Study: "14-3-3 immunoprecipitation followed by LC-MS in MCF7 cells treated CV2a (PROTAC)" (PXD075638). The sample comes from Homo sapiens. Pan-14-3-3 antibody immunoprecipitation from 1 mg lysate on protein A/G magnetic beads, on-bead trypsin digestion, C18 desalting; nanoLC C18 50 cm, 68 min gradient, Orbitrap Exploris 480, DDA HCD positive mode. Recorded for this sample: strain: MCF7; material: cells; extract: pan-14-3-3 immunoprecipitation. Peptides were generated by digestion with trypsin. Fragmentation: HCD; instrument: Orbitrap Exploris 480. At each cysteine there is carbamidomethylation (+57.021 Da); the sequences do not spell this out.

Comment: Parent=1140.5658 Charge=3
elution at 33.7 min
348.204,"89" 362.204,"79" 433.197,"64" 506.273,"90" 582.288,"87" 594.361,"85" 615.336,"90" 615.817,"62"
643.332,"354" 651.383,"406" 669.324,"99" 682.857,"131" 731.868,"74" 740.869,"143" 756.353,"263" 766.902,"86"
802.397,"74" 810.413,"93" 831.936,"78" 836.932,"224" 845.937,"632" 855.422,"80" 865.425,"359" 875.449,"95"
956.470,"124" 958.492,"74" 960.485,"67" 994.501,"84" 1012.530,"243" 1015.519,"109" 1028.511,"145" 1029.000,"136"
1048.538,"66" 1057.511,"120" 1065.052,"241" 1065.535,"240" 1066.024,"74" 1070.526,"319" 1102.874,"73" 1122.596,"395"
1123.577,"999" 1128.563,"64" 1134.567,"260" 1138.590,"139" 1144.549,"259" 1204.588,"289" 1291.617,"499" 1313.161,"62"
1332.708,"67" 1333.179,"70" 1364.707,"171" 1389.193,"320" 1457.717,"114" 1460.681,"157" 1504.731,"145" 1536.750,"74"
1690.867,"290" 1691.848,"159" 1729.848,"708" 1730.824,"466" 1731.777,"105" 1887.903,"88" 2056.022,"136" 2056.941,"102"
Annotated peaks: 362.20 [y3 +NTK], 582.29 [y5 +GY], 669.32 [y6 +S], 756.35 [y7 +S], 855.42 [y8 +V], 956.47 [y9 +T], 1057.51 [y10 +T], 1144.55 [y11 +S], 1291.62 [y12 +F], 1504.73 [y14 +NV], 1729.85 [y16 +PQ], 865.43 [y16 2+], 1887.90 [y18 +SA], 1028.51 [y20 2+ +PA], 1204.59 [y24 2+], 1389.19 [y28 2+], 1457.72 [y29 2+ +H], 1536.75 [y31 2+ +SA], 1070.53 [y32 3+ +H], 1102.87 [y33 3+ +P], 348.20 [b3 +LPH], 506.27 [b5 +SA], 643.33 [b6 +H], 1012.53 [b10], 1364.71 [b14], 682.86 [b14 2+], 766.90 [b16 2+ +PA], 810.41 [b17 2+ +S], 1690.87 [b18 +A], 845.94 [b18 2+], 958.49 [b20 2+ +PQ], 1015.52 [b21 2+ +N], 1065.05 [b22 2+ +V], 1138.59 [b23 2+ +F], 836.93 [b18-H2O 2+], 615.34 [a6], 1134.57 [precursor-H2O 3+], 433.20 [internal HSAH]
Top candidate: LPHSAHPSGKPPSAPASAPQNVFSTTVSSGYNTK - fairly high, 90%
Modified residues: none
Molecular formula: C150H231N43O49
Calculated mass: 3418.6906 Da
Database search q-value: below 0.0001
Neutral mass: 3418.676 Da
Stretches of unproven order: S4-A5, P7-K10, P11-A14, P15-A16, P19-Q20, G30-Y31, N32-K34